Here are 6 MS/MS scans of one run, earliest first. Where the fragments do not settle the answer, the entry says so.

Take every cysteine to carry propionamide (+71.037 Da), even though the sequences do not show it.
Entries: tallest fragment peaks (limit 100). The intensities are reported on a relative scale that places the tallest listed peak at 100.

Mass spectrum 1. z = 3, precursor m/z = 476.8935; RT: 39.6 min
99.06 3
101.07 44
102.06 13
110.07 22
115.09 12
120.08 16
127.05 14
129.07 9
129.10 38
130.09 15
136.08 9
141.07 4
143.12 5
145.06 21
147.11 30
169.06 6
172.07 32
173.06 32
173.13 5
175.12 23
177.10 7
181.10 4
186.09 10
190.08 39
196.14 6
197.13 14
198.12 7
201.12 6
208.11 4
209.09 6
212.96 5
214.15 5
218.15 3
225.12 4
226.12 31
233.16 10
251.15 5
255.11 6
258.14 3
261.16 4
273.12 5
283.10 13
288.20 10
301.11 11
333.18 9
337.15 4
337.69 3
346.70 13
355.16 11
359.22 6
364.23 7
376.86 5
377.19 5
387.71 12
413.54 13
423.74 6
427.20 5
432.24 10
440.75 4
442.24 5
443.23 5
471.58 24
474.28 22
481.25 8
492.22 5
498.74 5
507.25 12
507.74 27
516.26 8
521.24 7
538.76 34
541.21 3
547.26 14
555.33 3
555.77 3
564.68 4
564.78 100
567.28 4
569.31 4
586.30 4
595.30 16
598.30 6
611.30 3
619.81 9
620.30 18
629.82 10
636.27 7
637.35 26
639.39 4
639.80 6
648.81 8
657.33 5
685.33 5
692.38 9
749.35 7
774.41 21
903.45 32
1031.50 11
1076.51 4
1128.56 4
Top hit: N(+0.98)GQPQEHYWLR (confidence 98%)
Explained peaks:
- 101.07: Q immonium
- 102.06: E immonium
- 110.07: H immonium
- 136.08: Y immonium
- 145.06: a2
- 173.06: b2
- 175.12: y1
- 273.12: a3
- 283.10: b3-H2O
- 288.20: y2
- 301.11: b3
- 337.15: internal PQE-H2O
- 355.16: internal PQE
- 376.86: y8^3
- 377.19: y8^3 M+1
- 387.71: y5^2
- 474.28: y3
- 492.22: internal PQEH
- 507.25: y7-H2O^2
- 507.74: y7-NH3^2
- 516.26: y7^2
- 555.77: y8-H2O^2
- 564.78: y8^2
- 619.81: y9-H2O^2
- 620.30: y9-NH3^2
- 637.35: y4
- 648.81: y10-NH3^2
- 657.33: y10^2
- 774.41: y5
- 903.45: y6
- 1031.50: y7
- 1128.56: y8

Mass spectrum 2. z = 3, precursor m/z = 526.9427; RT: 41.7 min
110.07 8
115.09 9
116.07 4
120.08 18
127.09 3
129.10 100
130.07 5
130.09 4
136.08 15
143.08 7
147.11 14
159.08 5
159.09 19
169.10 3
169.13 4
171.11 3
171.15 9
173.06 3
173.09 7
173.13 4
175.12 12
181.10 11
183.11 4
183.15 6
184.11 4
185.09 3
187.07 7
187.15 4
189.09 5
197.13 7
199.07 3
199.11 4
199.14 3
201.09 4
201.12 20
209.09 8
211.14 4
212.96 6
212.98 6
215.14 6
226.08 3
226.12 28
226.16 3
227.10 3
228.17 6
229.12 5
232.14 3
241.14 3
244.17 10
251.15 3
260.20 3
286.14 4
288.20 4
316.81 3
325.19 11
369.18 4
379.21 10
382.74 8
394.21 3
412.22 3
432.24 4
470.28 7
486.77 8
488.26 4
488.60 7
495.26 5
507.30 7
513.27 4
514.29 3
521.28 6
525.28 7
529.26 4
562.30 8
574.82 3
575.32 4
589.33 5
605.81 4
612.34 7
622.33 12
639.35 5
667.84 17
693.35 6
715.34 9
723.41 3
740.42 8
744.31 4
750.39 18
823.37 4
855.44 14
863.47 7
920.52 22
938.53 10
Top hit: DKGEVWIQDKFGR selected as M+1 (confidence 99%)
Explained peaks:
- 120.08: F immonium
- 159.09: W immonium
- 175.12: y1
- 226.12: b2-H2O
- 227.10: b2-NH3
- 232.14: y2
- 379.21: y3
- 432.24: y7^2
- 488.26: y12^3
- 488.60: y12^3 M+1
- 507.30: y4
- 525.28: y8^2
- 529.26: b5
- 574.82: y9^2
- 575.32: y9^2 M+1
- 622.33: y5
- 667.84: y11^2
- 693.35: b12-H2O^2
- 715.34: b6
- 750.39: y6
- 863.47: y7

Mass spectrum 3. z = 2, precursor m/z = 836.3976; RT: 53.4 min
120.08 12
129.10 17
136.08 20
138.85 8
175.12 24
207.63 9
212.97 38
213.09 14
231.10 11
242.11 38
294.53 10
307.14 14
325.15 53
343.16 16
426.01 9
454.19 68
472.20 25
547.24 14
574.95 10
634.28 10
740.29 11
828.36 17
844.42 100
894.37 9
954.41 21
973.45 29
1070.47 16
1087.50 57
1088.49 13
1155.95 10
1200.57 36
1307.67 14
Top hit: (+27.99)-NVTELNEPLSNEER (confidence 90%)
Explained peaks:
- 175.12: y1
- 231.10: internal TE
- 242.11: b2
- 325.15: b3-H2O
- 343.16: b3
- 454.19: b4-H2O
- 472.20: b4
- 547.24: y4
- 634.28: y5
- 828.36: b7
- 844.42: y7
- 973.45: y8
- 1070.47: y9-NH3
- 1087.50: y9
- 1200.57: y10

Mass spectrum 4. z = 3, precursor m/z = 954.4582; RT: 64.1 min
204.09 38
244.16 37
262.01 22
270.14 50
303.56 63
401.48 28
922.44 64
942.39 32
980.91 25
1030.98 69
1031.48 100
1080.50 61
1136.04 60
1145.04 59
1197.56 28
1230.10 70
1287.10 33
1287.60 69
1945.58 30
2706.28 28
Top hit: STVDGLQ(+0.98)VTQLNVDHTTENEDELFR (confidence 45%); STVDGLQVTQLNVDHTTENEDELFR selected as M+1 (confidence 15%); STVDGLQVTQLN(+0.98)VDHTTENEDELFR (confidence 15%); STVDGLQVTQ(+0.98)LNVDHTTENEDELFR (confidence 10%)
Explained peaks for the leading candidate:
- 270.14: b3-H2O
- 922.44: y7
- 1030.98: y17^2
- 1031.48: y17^2 M+1
- 1080.50: y18^2
- 1136.04: y19-H2O^2
- 1145.04: y19^2
- 1230.10: y21^2
- 1287.60: y22^2

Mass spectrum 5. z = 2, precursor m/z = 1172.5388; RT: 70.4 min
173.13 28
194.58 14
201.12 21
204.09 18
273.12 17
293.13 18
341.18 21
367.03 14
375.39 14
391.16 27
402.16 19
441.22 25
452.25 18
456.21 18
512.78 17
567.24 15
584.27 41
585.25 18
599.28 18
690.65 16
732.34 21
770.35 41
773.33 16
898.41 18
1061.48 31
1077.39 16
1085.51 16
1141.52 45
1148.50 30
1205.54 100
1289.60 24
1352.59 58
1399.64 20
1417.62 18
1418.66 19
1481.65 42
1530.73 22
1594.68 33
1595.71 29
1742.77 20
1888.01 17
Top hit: SISANEFLEFGSYQGNM(+15.99)FGTK selected as M+1 (confidence 99%)
Explained peaks:
- 173.13: a2
- 201.12: b2
- 273.12: internal SAN
- 341.18: b4-H2O
- 391.16: internal NEF
- 402.16: internal SANE
- 452.25: y4
- 456.21: b5-NH3
- 584.27: b6-H2O
- 585.25: b6-NH3
- 599.28: y5
- 770.35: y7
- 898.41: y8
- 1061.48: y9
- 1141.52: y11-CH4SO
- 1148.50: y10
- 1205.54: y11
- 1352.59: y12
- 1481.65: y13
- 1530.73: y14-CH4SO

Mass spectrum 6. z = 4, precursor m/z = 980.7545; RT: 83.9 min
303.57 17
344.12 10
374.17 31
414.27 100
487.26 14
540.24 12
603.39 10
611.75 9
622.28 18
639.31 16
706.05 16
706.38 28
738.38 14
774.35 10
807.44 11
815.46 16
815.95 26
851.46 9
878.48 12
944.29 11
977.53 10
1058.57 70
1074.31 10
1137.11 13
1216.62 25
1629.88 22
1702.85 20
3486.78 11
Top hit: DNNPVVVLENELM(+15.99)YGVPFELPSEAQSKDFLIPIGK selected as M+2 (confidence 55%); none of these (confidence 45%)
Explained peaks:
- 344.12: b3
- 374.17: internal PFE
- 414.27: y4
- 487.26: internal PFEL
- 540.24: b5
- 622.28: b6-NH3
- 639.31: b6
- 706.05: y19^3
- 706.38: y19^3 M+1
- 738.38: b7
- 851.46: b8
- 1058.57: y19^2
- 1629.88: y15

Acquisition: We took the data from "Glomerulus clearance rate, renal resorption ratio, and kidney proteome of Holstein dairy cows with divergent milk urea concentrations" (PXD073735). This sample is of Bos taurus origin. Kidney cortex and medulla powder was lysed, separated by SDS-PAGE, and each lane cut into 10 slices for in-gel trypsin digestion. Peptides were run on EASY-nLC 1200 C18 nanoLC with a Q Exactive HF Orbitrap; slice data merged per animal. Experimental condition: strain: German Holstein; material: kidney cortex and medulla; medium: total mixed ration, 15% crude protein. Protein cleavage by trypsin. What were the spectra measured on? Q Exactive HF.